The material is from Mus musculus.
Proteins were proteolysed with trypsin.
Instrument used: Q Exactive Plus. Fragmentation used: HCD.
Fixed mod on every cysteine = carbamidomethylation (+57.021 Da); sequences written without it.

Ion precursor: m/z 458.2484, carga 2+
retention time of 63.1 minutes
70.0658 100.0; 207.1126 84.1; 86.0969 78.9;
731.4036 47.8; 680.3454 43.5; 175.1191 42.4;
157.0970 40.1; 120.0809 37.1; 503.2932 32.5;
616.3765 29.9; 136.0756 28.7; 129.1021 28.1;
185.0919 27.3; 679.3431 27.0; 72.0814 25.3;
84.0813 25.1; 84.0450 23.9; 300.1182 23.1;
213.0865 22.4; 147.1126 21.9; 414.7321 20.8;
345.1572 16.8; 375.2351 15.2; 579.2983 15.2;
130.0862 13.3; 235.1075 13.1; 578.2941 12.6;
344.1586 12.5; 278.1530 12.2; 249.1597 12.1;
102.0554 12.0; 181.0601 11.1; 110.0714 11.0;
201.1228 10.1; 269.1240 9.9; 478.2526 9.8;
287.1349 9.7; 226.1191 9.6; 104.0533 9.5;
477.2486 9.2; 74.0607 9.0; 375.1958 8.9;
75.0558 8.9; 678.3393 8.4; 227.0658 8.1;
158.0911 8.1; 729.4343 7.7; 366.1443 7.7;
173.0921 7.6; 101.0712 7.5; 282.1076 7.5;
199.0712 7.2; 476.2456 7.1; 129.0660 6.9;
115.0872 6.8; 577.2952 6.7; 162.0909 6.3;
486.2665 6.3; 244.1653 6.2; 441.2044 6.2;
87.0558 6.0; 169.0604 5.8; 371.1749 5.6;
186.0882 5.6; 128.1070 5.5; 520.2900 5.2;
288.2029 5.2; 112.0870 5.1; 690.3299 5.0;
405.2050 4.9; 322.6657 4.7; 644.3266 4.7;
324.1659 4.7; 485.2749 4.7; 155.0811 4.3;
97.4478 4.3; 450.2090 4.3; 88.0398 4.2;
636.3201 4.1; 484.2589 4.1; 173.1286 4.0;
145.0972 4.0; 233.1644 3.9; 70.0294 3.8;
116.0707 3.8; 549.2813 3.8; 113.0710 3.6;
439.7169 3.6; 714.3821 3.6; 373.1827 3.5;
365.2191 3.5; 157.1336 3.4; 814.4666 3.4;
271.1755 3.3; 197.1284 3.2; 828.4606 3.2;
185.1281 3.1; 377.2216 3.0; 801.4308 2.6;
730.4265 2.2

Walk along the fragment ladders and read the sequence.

Precursor neutral mass is 914.482 Da (m/z 458.2484, charge state 2+).

The y-ion series, read from the C-terminus, with a start of 19.018 (water plus a proton):
y1 175.1191: +156.1013 = R
y2 288.2029: +113.0838 = L/I
y3 375.2351: +87.0322 = S
y4 503.2932: +128.0581 = Q
y5 616.3765: +113.0833 = L/I
y6 731.4036: +115.0271 = D
y7 828.4606: +97.0570 = P
Subtract the last y ion from the whole peptide (MH+): 87.03 = S

Starting from a proton (1.007), the b series reads from the N-terminus:
b2 185.0919: +184.0846 = a gap that may be P + S (this step gives no order)
b3 300.1182: +115.0263 = D

Peptide: SPDLQSLR | calculated mass: 914.482 Da. The mass differences alone cannot distinguish L from I.

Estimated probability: 99%
Peak assignments:
70.07 immonium P
84.05 immonium Q-17
86.10 immonium L/I
88.04 immonium D
101.07 immonium Q
112.09 immonium R-17
157.10 a(2)
158.09 y(1)-17
175.12 y(1)
185.09 b(2)
271.18 y(2)-17
282.11 b(3)-18
288.20 y(2)
300.12 b(3)
375.24 y(3)
414.73 y(7)^2
486.27 y(4)-17
503.29 y(4)
616.38 y(5)
714.38 y(6)-17
731.40 y(6)
828.46 y(7)